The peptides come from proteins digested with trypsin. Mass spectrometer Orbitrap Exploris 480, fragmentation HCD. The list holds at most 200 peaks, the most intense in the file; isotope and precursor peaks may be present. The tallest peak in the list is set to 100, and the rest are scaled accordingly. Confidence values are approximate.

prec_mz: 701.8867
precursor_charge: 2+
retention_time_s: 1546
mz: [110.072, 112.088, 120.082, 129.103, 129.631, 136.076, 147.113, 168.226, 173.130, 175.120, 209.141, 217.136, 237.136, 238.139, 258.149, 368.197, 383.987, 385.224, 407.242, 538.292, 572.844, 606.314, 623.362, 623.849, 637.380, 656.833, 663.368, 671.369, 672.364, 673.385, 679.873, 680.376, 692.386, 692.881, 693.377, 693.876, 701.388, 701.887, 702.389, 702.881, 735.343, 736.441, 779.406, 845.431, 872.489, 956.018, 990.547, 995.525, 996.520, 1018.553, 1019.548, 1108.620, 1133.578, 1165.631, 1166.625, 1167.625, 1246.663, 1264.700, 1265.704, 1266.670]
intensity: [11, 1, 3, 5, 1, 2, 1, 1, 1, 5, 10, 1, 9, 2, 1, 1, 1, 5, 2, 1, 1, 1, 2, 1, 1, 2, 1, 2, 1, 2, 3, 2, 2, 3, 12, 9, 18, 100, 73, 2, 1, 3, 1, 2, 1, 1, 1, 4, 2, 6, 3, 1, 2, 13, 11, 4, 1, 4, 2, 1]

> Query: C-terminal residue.
Residue: arginine (R).

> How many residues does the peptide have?
It has 11 residues.

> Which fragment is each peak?
imm(H) = 110.072, imm(R-NH3) = 112.088, imm(F) = 120.082, y1 = 175.120, b3-NH3 = 368.197, b3 = 385.224, b10-NH3++ = 606.314, y5 = 623.362, prec-H2O++ = 692.881, prec-NH3++ = 693.377, prec-NH3++ iso1 = 693.876, prec++ = 701.887, prec++ iso1 = 702.389, b8 = 990.547, y8 = 1018.553, y8 iso1 = 1019.548, y9 = 1133.578, y10 = 1246.663

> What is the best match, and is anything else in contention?
RLDFFTPLHTR - fairly confident, 90%
Likely co-fragmented peptide: HVGLSGDVVYTVR/2 at m/z 701.38, with b2 = 237.136, b4 = 407.242, y6 = 736.441, y9 = 995.525, y11 = 1165.631, y12 = 1264.700